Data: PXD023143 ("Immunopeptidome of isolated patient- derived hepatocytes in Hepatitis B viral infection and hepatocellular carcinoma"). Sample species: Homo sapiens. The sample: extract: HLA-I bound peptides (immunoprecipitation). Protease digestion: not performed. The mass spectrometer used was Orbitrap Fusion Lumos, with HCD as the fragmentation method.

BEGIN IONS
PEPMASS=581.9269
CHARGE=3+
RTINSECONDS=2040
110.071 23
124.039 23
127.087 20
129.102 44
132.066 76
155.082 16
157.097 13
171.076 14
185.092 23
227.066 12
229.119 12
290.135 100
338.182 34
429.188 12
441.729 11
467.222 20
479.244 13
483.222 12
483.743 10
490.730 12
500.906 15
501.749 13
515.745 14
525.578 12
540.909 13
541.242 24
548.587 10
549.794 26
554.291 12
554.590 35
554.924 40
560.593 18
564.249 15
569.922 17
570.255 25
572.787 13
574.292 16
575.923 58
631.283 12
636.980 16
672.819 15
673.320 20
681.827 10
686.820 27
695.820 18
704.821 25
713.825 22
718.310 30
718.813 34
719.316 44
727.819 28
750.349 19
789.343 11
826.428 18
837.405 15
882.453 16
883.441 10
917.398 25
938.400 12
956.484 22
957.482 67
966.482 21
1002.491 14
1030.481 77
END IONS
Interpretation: EDGTKM(ox)KGYSFGHPSS
Confidence: 90%
Other candidates: none
PTMs: oxidation on M6 | Molecular formula: C74H110N20O27S | Intensity explained: 27% | Bonds covered: 5 of 15 | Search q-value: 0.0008 | From protein: Carbamoyl-phosphate synthase [ammonia], mitochondrial (CPS1, P31327) | Order not fixed by the main ion series: E1-D2, G3-K7, G8-Y9, F11-H13, P14-S16
Identified fragments:
| m/z | ion |
|---|---|
| 110.071 | imm. H |
| 227.066 | b2-H2O |
| 290.135 | y3 |
| 429.188 | internal SFGH |
| 560.593 | precursor-CH4SO^3 |
| 575.923 | precursor-H2O^3 |
| 631.283 | y6 |
| 718.310 | y7 |
| 718.813 | b13-H2O^2 |
| 719.316 | b13-H2O^2 M+1 |
| 727.819 | b13^2 |
| 750.349 | y14^2 |
| 789.343 | b7-NH3 |
| 938.400 | y9 |